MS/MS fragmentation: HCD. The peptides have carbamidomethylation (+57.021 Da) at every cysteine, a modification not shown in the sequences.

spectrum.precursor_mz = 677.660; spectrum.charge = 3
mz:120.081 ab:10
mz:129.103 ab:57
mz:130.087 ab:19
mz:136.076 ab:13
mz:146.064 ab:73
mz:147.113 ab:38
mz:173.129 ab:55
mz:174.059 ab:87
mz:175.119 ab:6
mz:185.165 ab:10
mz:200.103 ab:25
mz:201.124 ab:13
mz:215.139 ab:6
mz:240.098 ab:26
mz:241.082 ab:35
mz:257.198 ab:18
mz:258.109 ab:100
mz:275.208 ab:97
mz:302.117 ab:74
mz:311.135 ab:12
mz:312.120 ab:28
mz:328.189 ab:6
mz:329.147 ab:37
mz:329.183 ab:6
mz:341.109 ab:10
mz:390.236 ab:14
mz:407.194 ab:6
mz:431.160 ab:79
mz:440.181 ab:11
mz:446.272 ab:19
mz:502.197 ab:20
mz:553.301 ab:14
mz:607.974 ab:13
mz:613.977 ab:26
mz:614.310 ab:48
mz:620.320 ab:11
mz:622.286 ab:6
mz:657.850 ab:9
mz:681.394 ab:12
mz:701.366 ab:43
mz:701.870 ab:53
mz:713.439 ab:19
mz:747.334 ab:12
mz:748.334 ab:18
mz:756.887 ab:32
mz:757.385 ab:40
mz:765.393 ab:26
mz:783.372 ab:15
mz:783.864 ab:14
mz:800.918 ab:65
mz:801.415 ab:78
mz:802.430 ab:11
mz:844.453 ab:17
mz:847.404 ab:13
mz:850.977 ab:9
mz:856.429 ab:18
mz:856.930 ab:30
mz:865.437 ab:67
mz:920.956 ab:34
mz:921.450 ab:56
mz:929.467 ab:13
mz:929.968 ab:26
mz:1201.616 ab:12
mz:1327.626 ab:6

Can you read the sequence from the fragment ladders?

The 3+ precursor ion, m/z 677.660, has neutral mass 2029.958 Da.

y series, read from the C-terminus, beginning at water plus a proton (19.018):
y1 147.113: +128.095 = K
y2 275.208: +128.095 = K
y3 390.236: +115.028 = D
y4 553.301: +163.065 = Y
y5 681.394: +128.093 = K
y6 844.453: +163.059 = Y
y 1201.616: +357.163 = a gap that this step does not resolve
Delta mass, final y ion to intact peptide (MH+): 829.35 = a gap that this step does not resolve

b ions: N-terminus first, starting mass one proton (1.007):
b1 174.059: +173.052 = M with the terminal +42.01
b2 302.117: +128.058 = Q
b3 431.160: +129.043 = E
b4 502.197: +71.037 = A

The complement of y 1201.616 lies 328.16 from b 502.197: a gap that this step does not resolve

These singly charged ions give only part of the sequence: (+42.01)-MQEA<328.16><357.163>YKYDKK.

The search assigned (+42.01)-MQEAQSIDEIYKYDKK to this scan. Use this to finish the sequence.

328.16 = QSI (calculated 328.175)
357.163 = DEI (calculated 357.154)
Peptide mass: 2029.967 Da (calculated).

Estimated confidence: confident, 99%
Labelled peaks: 258.109 [int. QE]; 275.208 [y2]; 174.059 [b1]; 431.160 [b3]; 801.415 [y13++ M+1]; 302.117 [b2]; 146.064 [a1]; 865.437 [y14++]; 800.918 [y13++]; 129.103 [y1-H2O]; 921.450 [y15-NH3++ M+1]; 173.129 [int. SI-CO]; 701.870 [y11++ M+1]; 701.366 [y11++]; 757.385 [y12-NH3++ M+1]; 147.113 [y1]; 329.147 [int. QEA]; 920.956 [y15-NH3++]; 756.887 [y12-NH3++]; 856.930 [y14-NH3++]; 929.968 [y15++ M+1]; 240.098 [int. QE-H2O]; 765.393 [y12++]; 200.103 [int. AQ]; 502.197 [b4]; 130.087 [y1-NH3]; 257.198 [y2-H2O]; 856.429 [y14-H2O++]; 844.453 [y6]; 390.236 [y3]; 553.301 [y4]; 929.467 [y15++]; 136.076 [Y immonium]; 201.124 [int. SI]; 1201.616 [y9]; 681.394 [y5]; 311.135 [int. QEA-H2O]; 657.850 [y10++]; 407.194 [int. KYD]; 329.183 [int. QSI]